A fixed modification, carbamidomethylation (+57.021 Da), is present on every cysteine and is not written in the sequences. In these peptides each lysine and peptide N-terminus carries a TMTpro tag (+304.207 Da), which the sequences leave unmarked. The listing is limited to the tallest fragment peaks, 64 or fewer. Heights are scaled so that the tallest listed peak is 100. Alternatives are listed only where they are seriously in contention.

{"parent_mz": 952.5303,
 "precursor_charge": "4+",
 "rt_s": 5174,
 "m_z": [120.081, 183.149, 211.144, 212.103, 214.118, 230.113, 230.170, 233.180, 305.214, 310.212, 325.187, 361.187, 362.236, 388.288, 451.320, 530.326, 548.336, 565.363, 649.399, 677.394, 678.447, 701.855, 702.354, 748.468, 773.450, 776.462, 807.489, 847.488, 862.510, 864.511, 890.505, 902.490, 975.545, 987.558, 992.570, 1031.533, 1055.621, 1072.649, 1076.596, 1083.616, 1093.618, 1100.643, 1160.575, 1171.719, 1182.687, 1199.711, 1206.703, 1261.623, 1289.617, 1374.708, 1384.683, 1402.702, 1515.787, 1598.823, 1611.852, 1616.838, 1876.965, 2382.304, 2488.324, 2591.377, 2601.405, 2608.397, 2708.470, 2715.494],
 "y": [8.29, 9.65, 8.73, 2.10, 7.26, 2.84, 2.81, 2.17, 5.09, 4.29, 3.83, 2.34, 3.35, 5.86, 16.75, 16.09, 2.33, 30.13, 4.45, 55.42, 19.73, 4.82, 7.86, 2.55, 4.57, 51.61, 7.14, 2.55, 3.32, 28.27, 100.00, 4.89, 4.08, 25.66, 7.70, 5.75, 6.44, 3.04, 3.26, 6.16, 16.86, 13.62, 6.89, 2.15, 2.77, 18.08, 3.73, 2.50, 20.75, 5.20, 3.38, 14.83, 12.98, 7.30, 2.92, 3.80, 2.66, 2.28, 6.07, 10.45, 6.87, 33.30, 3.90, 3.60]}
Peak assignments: y1 +K at 451.320 | y2 +N at 565.363 | y3 +L at 678.447 | y4 +E at 807.489 | y5 +G at 864.511 | y6 +Q at 992.570 | y7 +T at 1093.618 | y8 +I at 1206.703 | y15 at 2382.304 | y17 +PE at 2608.397 | b1 +G at 362.236 | b3 +PA at 530.326 | b4 +F at 677.394 | b5 +V at 776.462 | b6 +N at 890.505 | b7 +P at 987.558 | b8 +L at 1100.643 | b9 +V at 1199.711 | b17 at 2488.324 | b18 +L at 2601.405 | y2-17 at 548.336 | y5-17 at 847.488 | y6-17 at 975.545 | y7-17 at 1076.596 | y17-17 at 2591.377 | b8-17 at 1083.616 | b9-17 at 1182.687 | a4 at 649.399 | a5 at 748.468 | a6 at 862.510 | a8 at 1072.649 | a9 at 1171.719 | int. PL-28 at 183.149 | int. PL at 211.144 | int. NP at 212.103 | int. VN at 214.118 | int. TQ at 230.113 | int. PLV at 310.212 | int. NPL at 325.187 | int. FVN at 361.187 | int. PENK at 773.450 | int. PENKE at 902.490 | int. PENKEE at 1031.533 | Imm-F at 120.081 | intact tag at 305.214
Candidates, best first:
1. GPAFVNPLVPENKEEEELITQGELNK - confident
Explained intensity: 83%
Species: Rattus norvegicus
Residues whose order the peaks leave open: P2-A3, P10-E11, N12-E17

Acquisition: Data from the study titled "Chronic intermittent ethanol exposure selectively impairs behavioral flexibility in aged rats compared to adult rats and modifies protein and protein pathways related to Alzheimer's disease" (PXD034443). Sample origin: Rattus norvegicus. Sample details: material: hippocampus; time: aged (70 weeks old at start); tmt mix: ethanol gavage and water gavage rats; fraction: 1. Digestion of the proteins employed trypsin. MS used: Q Exactive HF.